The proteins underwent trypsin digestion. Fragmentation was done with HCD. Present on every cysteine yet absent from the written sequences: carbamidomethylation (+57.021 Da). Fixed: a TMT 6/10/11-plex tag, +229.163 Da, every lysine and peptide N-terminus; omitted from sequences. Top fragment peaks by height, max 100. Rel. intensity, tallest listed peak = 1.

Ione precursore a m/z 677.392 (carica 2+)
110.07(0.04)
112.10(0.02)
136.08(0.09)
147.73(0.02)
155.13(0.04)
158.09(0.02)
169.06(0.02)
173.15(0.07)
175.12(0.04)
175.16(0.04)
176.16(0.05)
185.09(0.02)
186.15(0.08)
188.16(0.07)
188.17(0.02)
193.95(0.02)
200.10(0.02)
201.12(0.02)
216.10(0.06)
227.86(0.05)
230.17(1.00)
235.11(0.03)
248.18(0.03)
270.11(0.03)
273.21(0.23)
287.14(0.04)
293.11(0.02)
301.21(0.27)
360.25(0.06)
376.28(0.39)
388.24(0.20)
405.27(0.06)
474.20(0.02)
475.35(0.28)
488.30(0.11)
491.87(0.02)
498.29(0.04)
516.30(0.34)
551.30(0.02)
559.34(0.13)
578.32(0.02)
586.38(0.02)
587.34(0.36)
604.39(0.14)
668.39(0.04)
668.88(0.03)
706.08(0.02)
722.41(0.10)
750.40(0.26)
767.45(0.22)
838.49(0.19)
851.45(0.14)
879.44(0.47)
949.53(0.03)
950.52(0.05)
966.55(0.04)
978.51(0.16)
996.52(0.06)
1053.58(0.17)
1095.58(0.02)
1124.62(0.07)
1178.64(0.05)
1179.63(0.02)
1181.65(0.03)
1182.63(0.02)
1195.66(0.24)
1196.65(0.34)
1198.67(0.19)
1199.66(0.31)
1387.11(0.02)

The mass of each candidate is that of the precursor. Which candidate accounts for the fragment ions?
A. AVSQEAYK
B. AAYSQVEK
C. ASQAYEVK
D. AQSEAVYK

C

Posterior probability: 0.99
Peak labels:
- 136.08: imm(Y)
- 200.10: internal-QA
- 216.10: internal-SQ
- 230.17: intact tag
- 235.11: internal-AY
- 273.21: a1
- 287.14: internal-SQA
- 293.11: internal-YE
- 301.21: b1
- 360.25: a2
- 376.28: y1
- 388.24: b2
- 475.35: y2
- 488.30: a3
- 498.29: b3-H2O
- 516.30: b3
- 559.34: a4
- 586.38: y3-H2O
- 587.34: b4
- 604.39: y3
- 668.39: parent-H2O++
- 668.88: parent-NH3++
- 722.41: a5
- 750.40: b5
- 767.45: y4
- 838.49: y5
- 851.45: a6
- 879.44: b6
- 949.53: y6-NH3
- 950.52: a7
- 966.55: y6
- 978.51: b7
- 1053.58: y7